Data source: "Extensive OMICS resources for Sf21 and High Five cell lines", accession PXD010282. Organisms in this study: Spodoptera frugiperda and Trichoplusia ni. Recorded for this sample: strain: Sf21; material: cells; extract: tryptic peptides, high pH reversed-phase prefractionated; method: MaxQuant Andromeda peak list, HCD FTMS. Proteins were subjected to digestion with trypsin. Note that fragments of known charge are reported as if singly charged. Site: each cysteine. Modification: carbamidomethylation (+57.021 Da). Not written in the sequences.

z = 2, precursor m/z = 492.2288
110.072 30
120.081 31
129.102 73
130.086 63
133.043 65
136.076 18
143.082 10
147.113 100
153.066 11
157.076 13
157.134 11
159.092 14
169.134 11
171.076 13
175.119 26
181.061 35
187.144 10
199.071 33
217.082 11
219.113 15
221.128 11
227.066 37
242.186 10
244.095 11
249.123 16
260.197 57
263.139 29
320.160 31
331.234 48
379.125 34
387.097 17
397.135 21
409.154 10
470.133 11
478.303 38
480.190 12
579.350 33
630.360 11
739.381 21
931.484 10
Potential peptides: {"EDCTFALK": 0.99}
Molecular formula: C42H66N10O15S
Mass error: +0.1 ppm
Intensity explained: 66%
Bond coverage: 6 of 7
Observed mass: 982.443 Da
Fragment annotation: {"Imm-F": 120.08, "y1-H2O": 129.10, "y1-NH3": 130.09, "Imm-C(cam)": 133.04, "y1": 147.11, "a2": 217.08, "internal FA": 219.11, "internal TF-CO": 221.13, "b2-H2O": 227.07, "y2-H2O": 242.19, "internal TF": 249.12, "y2": 260.20, "internal TFA": 320.16, "y3": 331.23, "b3-H2O": 387.10, "internal CTF": 409.15, "y4": 478.30, "internal CTFA": 480.19, "y5": 579.35, "y6": 739.38}